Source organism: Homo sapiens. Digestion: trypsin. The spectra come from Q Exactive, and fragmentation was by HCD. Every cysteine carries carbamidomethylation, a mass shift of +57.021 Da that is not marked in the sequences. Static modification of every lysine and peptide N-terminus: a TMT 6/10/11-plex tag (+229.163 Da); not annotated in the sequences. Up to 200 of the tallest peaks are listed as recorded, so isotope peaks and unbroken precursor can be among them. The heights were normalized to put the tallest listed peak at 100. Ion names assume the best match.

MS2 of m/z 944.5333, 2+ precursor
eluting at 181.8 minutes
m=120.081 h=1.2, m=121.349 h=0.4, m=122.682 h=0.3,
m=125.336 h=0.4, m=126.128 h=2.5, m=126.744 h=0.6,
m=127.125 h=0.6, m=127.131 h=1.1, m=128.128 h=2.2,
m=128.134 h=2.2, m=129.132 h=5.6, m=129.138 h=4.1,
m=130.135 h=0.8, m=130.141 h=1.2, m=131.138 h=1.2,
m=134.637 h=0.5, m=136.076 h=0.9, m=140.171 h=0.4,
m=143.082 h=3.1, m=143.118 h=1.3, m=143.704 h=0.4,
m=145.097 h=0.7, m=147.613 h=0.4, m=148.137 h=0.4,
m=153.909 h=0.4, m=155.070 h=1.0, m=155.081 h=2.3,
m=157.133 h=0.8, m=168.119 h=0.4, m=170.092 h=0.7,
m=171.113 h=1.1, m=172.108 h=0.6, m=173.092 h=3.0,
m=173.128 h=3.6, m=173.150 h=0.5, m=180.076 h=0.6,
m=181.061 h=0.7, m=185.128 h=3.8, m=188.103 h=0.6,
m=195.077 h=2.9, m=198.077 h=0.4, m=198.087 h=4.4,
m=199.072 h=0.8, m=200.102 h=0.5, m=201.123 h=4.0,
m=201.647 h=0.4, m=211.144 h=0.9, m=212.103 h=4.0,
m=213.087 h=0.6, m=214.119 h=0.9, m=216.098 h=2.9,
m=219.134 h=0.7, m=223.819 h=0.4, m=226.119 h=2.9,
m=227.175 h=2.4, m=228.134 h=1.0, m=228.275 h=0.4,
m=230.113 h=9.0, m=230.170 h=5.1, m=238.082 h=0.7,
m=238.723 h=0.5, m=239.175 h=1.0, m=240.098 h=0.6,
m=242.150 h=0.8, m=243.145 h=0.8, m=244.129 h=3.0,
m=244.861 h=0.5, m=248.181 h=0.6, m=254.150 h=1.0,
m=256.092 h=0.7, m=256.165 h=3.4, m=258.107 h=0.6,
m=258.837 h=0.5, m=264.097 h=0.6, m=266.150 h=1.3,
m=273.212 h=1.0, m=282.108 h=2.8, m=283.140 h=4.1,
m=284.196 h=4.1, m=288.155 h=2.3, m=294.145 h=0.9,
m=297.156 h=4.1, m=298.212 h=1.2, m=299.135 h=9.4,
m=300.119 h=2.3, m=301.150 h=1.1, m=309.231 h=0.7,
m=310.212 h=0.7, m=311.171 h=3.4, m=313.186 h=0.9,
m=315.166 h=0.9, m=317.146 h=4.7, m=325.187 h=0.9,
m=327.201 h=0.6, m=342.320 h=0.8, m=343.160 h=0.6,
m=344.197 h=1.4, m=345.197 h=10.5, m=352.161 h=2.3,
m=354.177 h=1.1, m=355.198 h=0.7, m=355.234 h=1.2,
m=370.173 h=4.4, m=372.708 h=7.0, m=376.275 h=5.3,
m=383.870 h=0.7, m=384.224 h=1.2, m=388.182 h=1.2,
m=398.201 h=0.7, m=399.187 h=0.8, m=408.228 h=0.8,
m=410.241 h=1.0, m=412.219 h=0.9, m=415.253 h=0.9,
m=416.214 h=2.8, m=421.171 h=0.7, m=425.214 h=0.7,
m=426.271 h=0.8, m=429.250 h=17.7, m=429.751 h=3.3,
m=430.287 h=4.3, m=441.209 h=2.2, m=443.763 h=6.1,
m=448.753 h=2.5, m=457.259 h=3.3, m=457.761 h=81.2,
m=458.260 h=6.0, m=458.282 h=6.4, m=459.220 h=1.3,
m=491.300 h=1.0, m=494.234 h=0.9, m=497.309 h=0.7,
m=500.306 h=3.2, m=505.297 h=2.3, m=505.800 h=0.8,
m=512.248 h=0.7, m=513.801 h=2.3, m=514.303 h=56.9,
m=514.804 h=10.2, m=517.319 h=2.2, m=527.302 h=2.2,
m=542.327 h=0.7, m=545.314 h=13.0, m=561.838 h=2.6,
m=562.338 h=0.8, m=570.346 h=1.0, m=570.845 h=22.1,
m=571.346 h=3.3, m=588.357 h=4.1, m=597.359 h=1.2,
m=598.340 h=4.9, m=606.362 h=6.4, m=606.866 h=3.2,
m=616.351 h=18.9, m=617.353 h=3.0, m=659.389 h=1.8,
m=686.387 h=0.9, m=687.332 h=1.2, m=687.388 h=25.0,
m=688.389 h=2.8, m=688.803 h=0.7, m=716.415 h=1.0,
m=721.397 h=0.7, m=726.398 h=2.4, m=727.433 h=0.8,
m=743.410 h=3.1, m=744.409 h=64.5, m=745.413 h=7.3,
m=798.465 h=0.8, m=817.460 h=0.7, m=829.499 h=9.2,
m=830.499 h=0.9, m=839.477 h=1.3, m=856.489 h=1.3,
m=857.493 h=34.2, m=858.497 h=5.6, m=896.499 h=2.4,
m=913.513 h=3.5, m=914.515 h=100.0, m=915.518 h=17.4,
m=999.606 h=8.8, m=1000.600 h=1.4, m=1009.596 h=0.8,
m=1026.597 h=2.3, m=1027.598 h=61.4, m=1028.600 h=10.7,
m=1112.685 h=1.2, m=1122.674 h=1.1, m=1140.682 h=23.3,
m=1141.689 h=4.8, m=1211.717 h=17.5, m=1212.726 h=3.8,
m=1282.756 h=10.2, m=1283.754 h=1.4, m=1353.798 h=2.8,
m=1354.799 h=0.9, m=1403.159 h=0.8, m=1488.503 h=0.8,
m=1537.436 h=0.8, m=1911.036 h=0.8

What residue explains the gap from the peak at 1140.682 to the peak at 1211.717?
Taking the difference yields 71.035, in agreement with alanine (A), residue mass 71.037.

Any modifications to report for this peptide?
No, none.

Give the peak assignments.
219.134	y2 +LS
345.197	b1 +D
458.282	b2 +L
545.314	b3 +S
616.351	b4 +A
687.388	b5 +A
744.409	b6 +G
857.493	b7 +I
914.515	b8 +G
1027.598	b9 +L
1140.682	b10 +L
1211.717	b11 +A
1282.756	b12 +A
1353.798	b13 +A
201.123	y2-H2O
288.155	y3-H2O
416.214	y4-H2O
527.302	b3-H2O
598.340	b4-H2O
726.398	b6-H2O
839.477	b7-H2O
896.499	b8-H2O
1009.596	b9-H2O
1122.674	b10-H2O
430.287	a2
517.319	a3
588.357	a4
659.389	a5
716.415	a6
829.499	a7
999.606	a9
1112.685	a10
143.082	internal-AA
143.118	internal-GI-CO
145.097	internal-AT-CO
155.081	internal-AT-H2O
157.133	internal-LA-CO
171.113	internal-GI
173.092	internal-AT
185.128	internal-LA
188.103	internal-QS-CO
198.087	internal-QS-H2O
200.102	internal-AAG
212.103	internal-TQ-H2O
214.119	internal-AAA
216.098	internal-QS
226.119	internal-AAT-H2O
227.175	internal-LL
228.134	internal-GIG
230.113	internal-TQ
242.150	internal-AGI
244.129	internal-AAT
256.165	internal-LAA
283.140	internal-ATQ-H2O
284.196	internal-IGL
298.212	internal-LLA
299.135	internal-TQS-H2O
301.150	internal-ATQ
313.186	internal-AAGI
315.166	internal-AAAT
317.146	internal-TQS
327.201	internal-LAAA
355.234	internal-GLLA
388.182	internal-ATQS
230.170	intact tag
126.128	tag reporter
127.125	tag reporter
127.131	tag reporter
128.128	tag reporter
128.134	tag reporter
129.132	tag reporter
129.138	tag reporter
130.135	tag reporter
130.141	tag reporter
131.138	tag reporter
617.353	b4 isotope
688.389	b5 isotope
745.413	b6 isotope
830.499	a7 isotope
858.497	b7 isotope
915.518	b8 isotope
1000.600	a9 isotope
1028.600	b9 isotope
1141.689	b10 isotope
1212.726	b11 isotope
1283.754	b12 isotope
1354.799	b13 isotope

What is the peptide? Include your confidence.
DLSAAGIGLLAAATQSLS - 99%